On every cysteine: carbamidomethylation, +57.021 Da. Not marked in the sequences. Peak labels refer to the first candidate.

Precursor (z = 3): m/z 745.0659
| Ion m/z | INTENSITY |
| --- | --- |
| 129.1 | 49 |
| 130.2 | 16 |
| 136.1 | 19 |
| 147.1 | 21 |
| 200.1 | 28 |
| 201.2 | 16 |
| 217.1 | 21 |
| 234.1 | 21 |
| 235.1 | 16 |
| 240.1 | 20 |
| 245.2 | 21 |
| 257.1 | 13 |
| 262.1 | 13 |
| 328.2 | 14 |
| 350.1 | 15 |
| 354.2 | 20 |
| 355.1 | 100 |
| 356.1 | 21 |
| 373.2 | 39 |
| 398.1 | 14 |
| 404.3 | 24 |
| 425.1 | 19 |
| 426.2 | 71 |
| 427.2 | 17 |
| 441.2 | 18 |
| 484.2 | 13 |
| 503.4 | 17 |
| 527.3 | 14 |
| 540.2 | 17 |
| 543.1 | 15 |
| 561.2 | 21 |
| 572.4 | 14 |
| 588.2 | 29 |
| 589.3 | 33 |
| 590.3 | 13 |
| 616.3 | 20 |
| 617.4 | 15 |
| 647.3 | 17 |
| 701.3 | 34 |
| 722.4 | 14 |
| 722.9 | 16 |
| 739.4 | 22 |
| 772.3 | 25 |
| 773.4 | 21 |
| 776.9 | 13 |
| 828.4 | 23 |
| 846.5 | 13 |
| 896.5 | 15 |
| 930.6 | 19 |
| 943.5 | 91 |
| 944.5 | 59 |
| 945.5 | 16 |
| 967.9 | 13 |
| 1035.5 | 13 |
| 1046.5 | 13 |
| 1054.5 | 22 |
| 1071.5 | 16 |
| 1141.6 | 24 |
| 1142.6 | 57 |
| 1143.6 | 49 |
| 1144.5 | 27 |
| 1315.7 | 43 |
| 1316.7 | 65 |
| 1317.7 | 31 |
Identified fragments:
y1 +K: 147.1
y4 +GTV: 404.3
y5 +V: 503.4
y6 +L: 616.3
y7++ +E: 373.2
y8 +T: 846.5
y9 +P: 943.5
y10 +Q: 1071.5
y12 +PF: 1315.7
y13++ +K: 722.4
b3 +QGA: 257.1
y8-H2O: 828.4
b3-NH3: 240.1
b4-H2O: 354.2
b4-NH3: 355.1
b5-H2O: 425.1
b5-NH3: 426.2
b6-H2O: 588.2
b6-NH3: 589.3
b7-H2O: 701.3
b8-H2O: 772.3
y1-H2O or b3++: 129.1
imm Y: 136.1
b4-NH3 13C: 356.1
b5-NH3 13C: 427.2
b6-NH3 13C: 590.3
y9 13C: 944.5
Suggested sequence: QGADAYIAKPFQPTELVGTVK, 99%
PTMs: none
Molecular formula: C102H161N25O31
Precursor error: -1.4 ppm
Intensity explained: 53%
Cleavages seen: 11 of 20
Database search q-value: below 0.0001
Neutral mass: 2232.176 Da

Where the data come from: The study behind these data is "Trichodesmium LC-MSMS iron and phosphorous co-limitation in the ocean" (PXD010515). The sample derives from Trichodesmium erythraeum IMS101. Sample details: strain: IMS101. Proteins were subjected to digestion with trypsin. Instrument: Orbitrap Fusion. Low-resolution MS/MS; allow 0.5 m/z on fragment masses.